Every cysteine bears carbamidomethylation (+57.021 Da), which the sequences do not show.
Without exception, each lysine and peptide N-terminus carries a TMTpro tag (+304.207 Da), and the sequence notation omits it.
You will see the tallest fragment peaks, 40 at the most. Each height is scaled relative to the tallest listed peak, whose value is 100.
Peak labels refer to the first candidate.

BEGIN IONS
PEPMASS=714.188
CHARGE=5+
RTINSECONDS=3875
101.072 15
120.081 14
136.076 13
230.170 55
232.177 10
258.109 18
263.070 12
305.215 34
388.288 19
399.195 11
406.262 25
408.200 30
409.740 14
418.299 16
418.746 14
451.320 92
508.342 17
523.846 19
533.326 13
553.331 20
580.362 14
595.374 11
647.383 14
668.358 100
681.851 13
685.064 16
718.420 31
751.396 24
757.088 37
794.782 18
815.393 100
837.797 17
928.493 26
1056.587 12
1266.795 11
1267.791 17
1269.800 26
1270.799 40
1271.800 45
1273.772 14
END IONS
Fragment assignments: 451.320 is y_1, 523.846 is y_3++, 685.064 is y_9+++, 757.088 is y_11+++, 794.782 is y_12+++, 837.797 is y_13+++, 406.262 is b_1, 553.331 is b_2, 668.358 is b_3, 815.393 is b_4, 751.396 is b_4-CH4SO, 258.109 is internal QE, 263.070 is internal DM(+15.99), 101.072 is immonium Q, 120.081 is immonium F, 136.076 is immonium Y, 305.215 is intact tag
Call: TFDM(+15.99)IQEISESENKEDYKK (very strong)
Mods: oxidation on M4 | Elemental formula: C132[13C]28H256N28[15N]8O51S | Matched intensity: 55% | Observed mass: 3565.904 Da

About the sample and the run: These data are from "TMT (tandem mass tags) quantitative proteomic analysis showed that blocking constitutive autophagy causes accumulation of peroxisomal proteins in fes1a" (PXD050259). Sampled organism(s): Arabidopsis thaliana. Digestion: trypsin. MS/MS on Q Exactive HF, fragmentation by HCD.